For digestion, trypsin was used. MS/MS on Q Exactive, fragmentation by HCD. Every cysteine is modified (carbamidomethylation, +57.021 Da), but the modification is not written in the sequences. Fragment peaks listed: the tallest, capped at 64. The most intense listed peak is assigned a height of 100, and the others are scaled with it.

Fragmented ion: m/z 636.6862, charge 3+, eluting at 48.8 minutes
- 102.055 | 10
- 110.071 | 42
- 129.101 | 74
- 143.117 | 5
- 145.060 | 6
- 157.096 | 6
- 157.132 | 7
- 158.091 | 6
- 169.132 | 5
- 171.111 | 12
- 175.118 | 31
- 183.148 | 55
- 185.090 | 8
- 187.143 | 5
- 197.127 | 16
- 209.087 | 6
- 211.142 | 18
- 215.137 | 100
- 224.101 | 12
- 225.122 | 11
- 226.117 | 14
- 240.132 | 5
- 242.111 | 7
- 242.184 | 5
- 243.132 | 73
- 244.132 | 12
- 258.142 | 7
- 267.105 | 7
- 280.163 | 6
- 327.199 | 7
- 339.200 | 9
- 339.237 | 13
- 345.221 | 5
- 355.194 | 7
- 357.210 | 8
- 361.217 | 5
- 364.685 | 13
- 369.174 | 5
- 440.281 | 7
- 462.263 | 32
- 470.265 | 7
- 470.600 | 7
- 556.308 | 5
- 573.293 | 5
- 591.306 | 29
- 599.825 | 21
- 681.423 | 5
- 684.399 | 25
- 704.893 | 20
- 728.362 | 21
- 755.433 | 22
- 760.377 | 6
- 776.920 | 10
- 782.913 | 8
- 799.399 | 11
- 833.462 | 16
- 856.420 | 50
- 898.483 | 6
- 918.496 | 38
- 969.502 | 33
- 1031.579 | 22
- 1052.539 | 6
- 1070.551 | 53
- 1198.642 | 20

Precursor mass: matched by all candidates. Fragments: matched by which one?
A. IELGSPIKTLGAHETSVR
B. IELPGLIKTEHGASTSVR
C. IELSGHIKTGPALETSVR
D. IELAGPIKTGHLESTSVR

Option A.

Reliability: 0.99
Matched peaks:
175.118,y1
361.217,y3
462.263,y4
591.306,y5
728.362,y6
364.685,y6²⁺
799.399,y7
856.420,y8
969.502,y9
1070.551,y10
1198.642,y11
599.825,y11²⁺
704.893,y13²⁺
776.920,y15²⁺
833.462,y16²⁺
243.132,b2
158.091,y1-NH3
573.293,y5-H2O
1052.539,y10-H2O
225.122,b2-H2O
215.137,a2
143.117,LG-CO internal
145.060,GS internal
157.096,SP-CO internal
171.111,LG internal
183.148,PI-CO internal
185.090,SP internal
211.142,PI internal
224.101,GSP-H2O internal
240.132,LGS-H2O internal
242.111,GSP internal
242.184,IK internal
258.142,LGS internal
267.105,HE internal
339.237,PIK internal
355.194,LGSP internal
440.281,PIKT internal
102.055,E immonium
110.071,H immonium